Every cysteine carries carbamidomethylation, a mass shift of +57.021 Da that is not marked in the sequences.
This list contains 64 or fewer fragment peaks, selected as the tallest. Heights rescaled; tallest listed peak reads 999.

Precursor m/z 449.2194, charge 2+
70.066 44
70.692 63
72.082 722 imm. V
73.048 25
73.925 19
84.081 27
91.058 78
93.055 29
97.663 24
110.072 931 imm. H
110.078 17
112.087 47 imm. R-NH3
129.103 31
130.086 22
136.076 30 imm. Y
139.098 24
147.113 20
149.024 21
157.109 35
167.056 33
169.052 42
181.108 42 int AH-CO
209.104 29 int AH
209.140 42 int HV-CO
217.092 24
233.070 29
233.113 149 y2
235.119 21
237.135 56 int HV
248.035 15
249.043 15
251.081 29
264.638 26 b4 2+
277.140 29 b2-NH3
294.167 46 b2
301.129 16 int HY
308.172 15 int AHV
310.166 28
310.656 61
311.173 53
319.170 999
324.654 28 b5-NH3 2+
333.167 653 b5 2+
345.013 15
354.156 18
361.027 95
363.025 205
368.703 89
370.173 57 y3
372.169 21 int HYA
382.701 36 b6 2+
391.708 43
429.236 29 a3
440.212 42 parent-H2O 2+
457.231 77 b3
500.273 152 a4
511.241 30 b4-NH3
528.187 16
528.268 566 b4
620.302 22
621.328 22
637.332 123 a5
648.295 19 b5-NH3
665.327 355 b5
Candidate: RHYAHVD (90%)
Precursor mass error: -1.2 ppm
Bond coverage: 5 of 6
Measured neutral mass: 896.424 Da
Specificity: one end was not made by the enzyme
Order not fixed by the main ion series: R1-H2

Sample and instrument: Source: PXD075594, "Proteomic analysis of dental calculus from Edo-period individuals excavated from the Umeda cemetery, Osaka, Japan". Palaeoproteomic analysis of dental calculus from premodern commoners buried in an urban cemetery, used to identify dietary proteins and assess the accessibility of food items. Calculus from each individual was extracted separately, and EDTA and pellet fractions were analysed by LC-MS/MS alongside bone collagen stable isotope analysis. Sample conditions: organism: Homo sapiens; material: dental calculus (archaeological). The peptides result from digestion with trypsin. Instrument = Q Exactive Plus; fragmentation = HCD.